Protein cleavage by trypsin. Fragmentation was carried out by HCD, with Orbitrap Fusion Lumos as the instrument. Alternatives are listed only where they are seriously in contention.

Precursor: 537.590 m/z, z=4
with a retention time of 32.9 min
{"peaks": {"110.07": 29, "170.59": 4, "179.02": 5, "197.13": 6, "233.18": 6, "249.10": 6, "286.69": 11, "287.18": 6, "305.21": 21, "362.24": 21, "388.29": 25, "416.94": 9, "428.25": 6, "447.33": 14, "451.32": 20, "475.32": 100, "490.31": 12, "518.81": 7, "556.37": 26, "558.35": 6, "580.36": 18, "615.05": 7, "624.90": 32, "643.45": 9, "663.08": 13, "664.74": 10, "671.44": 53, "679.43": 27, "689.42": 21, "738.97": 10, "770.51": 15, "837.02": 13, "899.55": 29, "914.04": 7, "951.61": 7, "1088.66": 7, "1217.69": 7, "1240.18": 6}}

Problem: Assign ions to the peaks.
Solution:
b2	475.32
b4	671.44
y5++	624.90
b6	899.55
imm(H)	110.07
y3	679.43
y4++	556.37
b1	362.24
cleaved tag	305.21
y6++	689.42
y1	451.32
y2	580.36
b5	770.51
a2	447.33
y9++	837.02
b8+++	490.31
a4	643.45
y5+++	416.94
b7++	518.81
y9+++	558.35
int(PV)	197.13

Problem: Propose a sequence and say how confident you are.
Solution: (tmtpro)-GIPVVEHK(tmtpro)VEK(tmtpro)
Confidence in the match: near certain, 99%

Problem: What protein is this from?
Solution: DNA topoisomerase 2-alpha (TOP2A, P11388), residues 124 to 134; the same sequence is also encoded elsewhere (other genes: 1).